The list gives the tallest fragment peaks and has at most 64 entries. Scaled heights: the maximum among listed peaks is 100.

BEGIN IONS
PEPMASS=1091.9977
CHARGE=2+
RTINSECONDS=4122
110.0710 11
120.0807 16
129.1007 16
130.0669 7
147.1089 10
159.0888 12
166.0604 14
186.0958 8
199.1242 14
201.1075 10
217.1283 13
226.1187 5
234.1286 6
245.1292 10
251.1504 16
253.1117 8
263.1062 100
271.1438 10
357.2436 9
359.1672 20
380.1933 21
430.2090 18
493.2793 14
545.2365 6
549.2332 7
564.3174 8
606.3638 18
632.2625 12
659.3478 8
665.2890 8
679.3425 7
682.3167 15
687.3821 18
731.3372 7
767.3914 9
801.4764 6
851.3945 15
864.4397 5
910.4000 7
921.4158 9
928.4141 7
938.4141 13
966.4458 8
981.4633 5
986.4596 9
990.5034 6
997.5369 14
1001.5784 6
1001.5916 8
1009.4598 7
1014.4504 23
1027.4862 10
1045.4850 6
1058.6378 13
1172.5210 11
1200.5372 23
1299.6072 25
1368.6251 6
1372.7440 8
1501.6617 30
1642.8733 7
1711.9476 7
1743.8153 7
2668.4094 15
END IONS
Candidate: AELIHDGDYWVSDPFNASF
Reliability: 0.90
PTMs: none; Elemental formula: C101H135N23O32; Calculated mass: 2181.9643 Da; Cleavages seen: 8 of 18; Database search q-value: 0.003; Neutral mass: 2181.981 Da; Residues the ladder does not order: A1-H5, G7-D8, S12-D13, P14-S18
Assigned peaks: 1501.6617 -> b13, 1299.6072 -> b11, 1200.5372 -> b10, 1014.4504 -> b9, 430.2090 -> PFNA internal, 120.0807 -> Imm-F, 682.3167 -> y6, 851.3945 -> b8, 493.2793 -> ELIH internal, 110.0710 -> Imm-H, 986.4596 -> a9, 921.4158 -> b16-H2O 2+, 564.3174 -> b5, 665.2890 -> y6-NH3, 679.3425 -> b6, 1009.4598 -> b18 2+, 1368.6251 -> b12-H2O

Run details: Proteins were proteolysed with trypsin.